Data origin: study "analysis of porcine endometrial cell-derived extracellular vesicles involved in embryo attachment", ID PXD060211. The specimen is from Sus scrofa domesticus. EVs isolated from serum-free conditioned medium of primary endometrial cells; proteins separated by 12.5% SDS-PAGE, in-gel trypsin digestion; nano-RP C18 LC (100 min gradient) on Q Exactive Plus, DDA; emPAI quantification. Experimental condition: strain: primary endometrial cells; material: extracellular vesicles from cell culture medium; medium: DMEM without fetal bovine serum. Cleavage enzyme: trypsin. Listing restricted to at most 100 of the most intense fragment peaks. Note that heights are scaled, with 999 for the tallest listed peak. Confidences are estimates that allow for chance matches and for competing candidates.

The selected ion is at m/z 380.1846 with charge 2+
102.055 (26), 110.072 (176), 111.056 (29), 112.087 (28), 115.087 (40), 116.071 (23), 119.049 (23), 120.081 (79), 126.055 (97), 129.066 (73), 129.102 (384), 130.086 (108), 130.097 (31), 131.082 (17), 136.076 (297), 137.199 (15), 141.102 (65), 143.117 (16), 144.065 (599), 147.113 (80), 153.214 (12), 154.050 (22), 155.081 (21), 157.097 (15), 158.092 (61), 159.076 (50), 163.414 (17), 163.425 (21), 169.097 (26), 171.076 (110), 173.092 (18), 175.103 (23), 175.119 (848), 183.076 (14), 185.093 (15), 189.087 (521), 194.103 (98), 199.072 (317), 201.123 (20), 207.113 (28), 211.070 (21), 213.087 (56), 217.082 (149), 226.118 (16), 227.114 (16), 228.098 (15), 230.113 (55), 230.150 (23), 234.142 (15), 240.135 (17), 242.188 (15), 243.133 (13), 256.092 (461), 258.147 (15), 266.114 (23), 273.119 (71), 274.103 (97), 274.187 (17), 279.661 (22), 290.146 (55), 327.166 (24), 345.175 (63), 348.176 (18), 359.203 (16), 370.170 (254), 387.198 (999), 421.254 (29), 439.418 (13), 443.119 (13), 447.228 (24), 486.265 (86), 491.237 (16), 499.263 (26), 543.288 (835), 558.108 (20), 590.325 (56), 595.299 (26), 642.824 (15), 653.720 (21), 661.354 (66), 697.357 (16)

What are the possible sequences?
DTGVPDR
ID confidence: highly likely, 95%

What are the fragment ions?
y1	175.119
y2	290.146
y3	387.198
y4	486.265
y5	543.288
b2	217.082
b3	274.103
y1-NH3	158.092
y2-NH3	273.119
y3-NH3	370.170
b2-H2O	199.072
b3-H2O	256.092
a2	189.087
int(GV-CO)	129.102
int(TG-CO)	131.082
int(GV)	157.097
int(TG)	159.076
int(PD-CO)	185.093
int(PD)	213.087
int(TGV-H2O)	240.135
int(TGV)	258.147
immonium R-NH3	112.087

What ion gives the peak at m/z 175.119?
m/z 175.119: y1, the last residue (R), charge 1+.